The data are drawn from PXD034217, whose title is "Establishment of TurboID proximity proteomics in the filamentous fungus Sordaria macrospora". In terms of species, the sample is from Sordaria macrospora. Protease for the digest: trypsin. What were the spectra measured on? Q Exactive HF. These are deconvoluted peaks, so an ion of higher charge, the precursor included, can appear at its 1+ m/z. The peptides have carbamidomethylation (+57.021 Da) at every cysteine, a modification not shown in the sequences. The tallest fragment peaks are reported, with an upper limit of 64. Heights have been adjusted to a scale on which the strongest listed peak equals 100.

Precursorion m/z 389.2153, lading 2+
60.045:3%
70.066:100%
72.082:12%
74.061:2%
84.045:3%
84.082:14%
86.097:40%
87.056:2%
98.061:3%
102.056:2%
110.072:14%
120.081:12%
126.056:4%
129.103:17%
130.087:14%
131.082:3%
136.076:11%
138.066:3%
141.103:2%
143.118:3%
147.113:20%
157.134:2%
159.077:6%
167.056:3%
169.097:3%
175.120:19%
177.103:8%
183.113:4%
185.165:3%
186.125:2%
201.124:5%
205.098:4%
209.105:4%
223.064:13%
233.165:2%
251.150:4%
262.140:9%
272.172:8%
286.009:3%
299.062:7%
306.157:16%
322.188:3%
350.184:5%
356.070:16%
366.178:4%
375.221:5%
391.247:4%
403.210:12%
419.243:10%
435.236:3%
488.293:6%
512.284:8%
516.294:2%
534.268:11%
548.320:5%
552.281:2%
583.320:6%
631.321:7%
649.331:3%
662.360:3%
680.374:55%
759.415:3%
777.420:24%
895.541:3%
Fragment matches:
* 70.066 = imm(P)
* 680.374 = y6
* 86.097 = imm(L/I)
* 147.113 = y1
* 129.103 = y1-H2O
* 306.157 = internal PAH
* 84.082 = imm(K-NH3)
* 110.072 = imm(H)
* 130.087 = y1-NH3
* 403.210 = b4
* 534.268 = internal PAHID
* 419.243 = internal PAHI
* 262.140 = y2
* 177.103 = b2-H2O
* 512.284 = y4
* 631.321 = b6
* 583.320 = y5
* 375.221 = y3
* 366.178 = internal HID
* 251.150 = internal HI
* 209.105 = internal AH
* 169.097 = internal PA
* 662.360 = y6-H2O
* 322.188 = internal AHI
* 516.294 = b5
* 141.103 = internal PA-CO
Match: PPAHIDK (0.99)
Mass error: -2.6 ppm; Bonds covered: 6 of 6; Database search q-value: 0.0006; Neutral mass: 776.416 Da; Specificity: one end was not made by the enzyme